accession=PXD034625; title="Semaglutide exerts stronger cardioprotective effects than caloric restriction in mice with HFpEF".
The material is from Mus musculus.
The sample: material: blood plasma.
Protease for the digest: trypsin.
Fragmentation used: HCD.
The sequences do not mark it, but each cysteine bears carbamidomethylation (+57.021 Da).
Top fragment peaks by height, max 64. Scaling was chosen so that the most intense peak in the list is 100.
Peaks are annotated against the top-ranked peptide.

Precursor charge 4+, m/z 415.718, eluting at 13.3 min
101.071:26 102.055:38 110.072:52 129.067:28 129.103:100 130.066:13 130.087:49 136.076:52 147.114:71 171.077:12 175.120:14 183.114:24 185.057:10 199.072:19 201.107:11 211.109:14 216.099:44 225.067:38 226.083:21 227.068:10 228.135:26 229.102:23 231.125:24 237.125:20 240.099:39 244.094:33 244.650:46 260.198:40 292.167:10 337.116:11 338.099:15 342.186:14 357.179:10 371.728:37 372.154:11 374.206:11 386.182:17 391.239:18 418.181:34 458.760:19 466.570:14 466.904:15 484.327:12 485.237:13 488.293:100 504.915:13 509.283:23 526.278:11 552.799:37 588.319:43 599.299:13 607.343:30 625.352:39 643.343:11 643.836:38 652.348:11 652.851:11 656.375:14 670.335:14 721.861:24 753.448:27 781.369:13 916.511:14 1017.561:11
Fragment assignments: 488.293 = y4 | 129.103 = y1-18 | 147.114 = y1 | 110.072 = imm(H) | 136.076 = imm(Y) | 130.087 = y1-17 | 244.650 = y4(2+) | 216.099 = internal-NE-28 | 588.319 = y10(2+) | 260.198 = y2 | 625.352 = y5 | 643.836 = y11-17(2+) | 102.055 = imm(E) | 552.799 = y9(2+) | 244.094 = internal-NE | 753.448 = y6 | 101.071 = imm(Q) | 228.135 = b2 | 509.283 = y8(2+) | 229.102 = internal-PM | 226.083 = internal-NE-18 | 458.760 = y7(2+) | 391.239 = y3 | 916.511 = y7 | 342.186 = internal-PMI | 211.109 = b2-17 | 485.237 = b4 | 652.851 = y11(2+) M+1 | 643.343 = y11-18(2+) | 652.348 = y11(2+) | 526.278 = internal-YKHP | 1017.561 = y8 | 201.107 = internal-PM-28 | 372.154 = internal-NEQ | 357.179 = b3 | 292.167 = internal-YK
Top candidate: INEQASTYKHPMIK
Assignment confidence: 99%
Modifications: none
Calculated monoisotopic mass: 1658.8450 Da
Share of listed intensity explained: 67%
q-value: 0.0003
Protein match: Expressed sequence AI182371 (AI182371, A2AS37)
Protein positions: 269-282
Measured neutral mass: 1658.843 Da
Residues whose order the peaks leave open: I1-N2